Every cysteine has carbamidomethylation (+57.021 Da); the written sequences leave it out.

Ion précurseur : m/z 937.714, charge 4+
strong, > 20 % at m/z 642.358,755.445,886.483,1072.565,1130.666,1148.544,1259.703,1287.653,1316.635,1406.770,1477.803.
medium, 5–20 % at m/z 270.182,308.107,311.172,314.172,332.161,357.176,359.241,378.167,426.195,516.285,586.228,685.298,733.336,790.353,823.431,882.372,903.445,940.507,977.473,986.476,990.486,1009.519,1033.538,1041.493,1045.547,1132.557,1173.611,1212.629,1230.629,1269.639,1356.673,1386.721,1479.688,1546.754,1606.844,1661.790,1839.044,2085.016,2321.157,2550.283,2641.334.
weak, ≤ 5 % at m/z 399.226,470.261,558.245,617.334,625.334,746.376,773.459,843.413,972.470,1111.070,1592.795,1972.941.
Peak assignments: 359.241 is y3 +ALR | 642.358 is y6 +PAD | 755.445 is y7 +L | 886.483 is y8 +M | 1072.565 is y9 +W | 1173.611 is y10 +T | 1230.629 is y11 +G | 1287.653 is y12 +G | 1386.721 is y13 +V | 1546.754 is y14 +C | 1661.790 is y15 +D | 986.476 is y18²⁺ +PNV | 2085.016 is y19 +L | 308.107 is b2 +FC | 733.336 is b7 | 790.353 is b8 +G | 903.445 is b9 +L | 1148.544 is b12 +SSA | 1316.635 is b14 +PA | 1479.688 is b15 +Y | 1592.795 is b16 +L | 625.334 is y6-NH3 | 1212.629 is y11-H2O | 1269.639 is y12-H2O | 977.473 is y18-H2O²⁺ | 972.470 is b10-H2O | 311.172 is int(PNV) | 332.161 is int(PAY) | 516.285 is int(PAYLA) | 586.228 is int(PNVDC) | 685.298 is int(PNVDCV)
Candidate sequences:
* FCPTGGIGLSSAPAYLALPNVDCVGGTWMLPADALR, probability 0.99
Modified residues: only the fixed ones | Molecular formula: C167H259N43O49S3 | Protein: 2-dehydro-3-deoxy-phosphogluconate aldolase (eda, A0ABY3Z8S6) | Location: 172-207 | Taxon: Streptomyces rimosus | Measured neutral mass: 3746.827 Da | Residues whose order the peaks leave open: F1-C2, P3-I7, S10-A12, P13-A14, P19-V21, P31-D33, A34-R36

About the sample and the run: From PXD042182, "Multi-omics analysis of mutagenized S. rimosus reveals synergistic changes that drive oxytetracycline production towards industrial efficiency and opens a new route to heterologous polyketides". The sample derives from Streptomyces rimosus subsp. rimosus. Experimental condition: material: cells. Digestion of the proteins employed trypsin. Which instrument? Q Exactive HF. Multiply charged fragments may be listed at their singly charged m/z, since the data were charge-deconvoluted.